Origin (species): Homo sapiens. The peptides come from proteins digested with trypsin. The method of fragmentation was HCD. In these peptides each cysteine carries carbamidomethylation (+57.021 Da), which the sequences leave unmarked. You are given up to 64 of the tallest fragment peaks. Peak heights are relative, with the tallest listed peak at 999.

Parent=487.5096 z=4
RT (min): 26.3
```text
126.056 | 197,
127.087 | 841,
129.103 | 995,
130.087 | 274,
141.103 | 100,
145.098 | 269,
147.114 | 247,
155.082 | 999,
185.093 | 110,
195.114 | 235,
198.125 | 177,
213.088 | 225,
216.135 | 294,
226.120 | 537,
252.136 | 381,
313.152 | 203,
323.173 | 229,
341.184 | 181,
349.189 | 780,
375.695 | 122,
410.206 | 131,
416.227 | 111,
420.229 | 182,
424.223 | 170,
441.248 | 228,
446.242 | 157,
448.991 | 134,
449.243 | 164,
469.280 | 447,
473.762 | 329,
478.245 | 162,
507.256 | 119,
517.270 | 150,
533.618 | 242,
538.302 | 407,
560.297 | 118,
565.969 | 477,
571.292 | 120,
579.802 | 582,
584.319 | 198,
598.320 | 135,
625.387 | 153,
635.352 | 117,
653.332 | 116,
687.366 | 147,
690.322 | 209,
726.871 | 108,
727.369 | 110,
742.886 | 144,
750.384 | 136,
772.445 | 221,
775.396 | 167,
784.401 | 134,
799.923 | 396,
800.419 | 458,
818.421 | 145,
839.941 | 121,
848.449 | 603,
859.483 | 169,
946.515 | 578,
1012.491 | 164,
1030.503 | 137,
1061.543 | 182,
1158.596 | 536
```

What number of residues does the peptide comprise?
18 residues long.

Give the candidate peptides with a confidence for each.
1) PGPPPQSKPN(+0.98)SSFRPPQK | 99%

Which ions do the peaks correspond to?
155.082 b(2), 129.103 y(1)-H2O, 127.087 a(2), 349.189 b(4), 848.449 y(15)++, 579.802 y(10)++, 946.515 y(8), 226.120 int(PQ), 1158.596 y(10), 565.969 y(15)+++, 800.419 y(14)++ isotope, 469.280 y(4), 538.302 int(PPQSK), 799.923 y(14)++, 252.136 b(3), 473.762 y(8)++, 216.135 int(SK), 130.087 y(1)-NH3, 147.114 y(1), 533.618 y(14)+++, 195.114 int(PP), 323.173 int(PPQ), 441.248 int(PQSK), 213.088 int(PN(+0.98)), 772.445 y(6), 690.322 int(PN(+0.98)SSFR), 313.152 int(PQS), 1061.543 y(9), 420.229 int(PPPQ), 341.184 int(KPN(+0.98)), 198.125 int(PQ-CO), 859.483 y(7), 449.243 y(16)++++ isotope, 478.245 int(SSFR), 446.242 b(5), 625.387 y(5), 687.366 y(12)++, 742.886 y(13)-NH3++, 598.320 y(16)+++, 448.991 y(16)++++, 410.206 int(PPQS), 839.941 y(15)-NH3++, 571.292 y(10)-NH3++, 507.256 int(PPPQS), 635.352 int(PPPQSK), 653.332 int(PQSKPN(+0.98)), 185.093 int(PN(+0.98)-CO)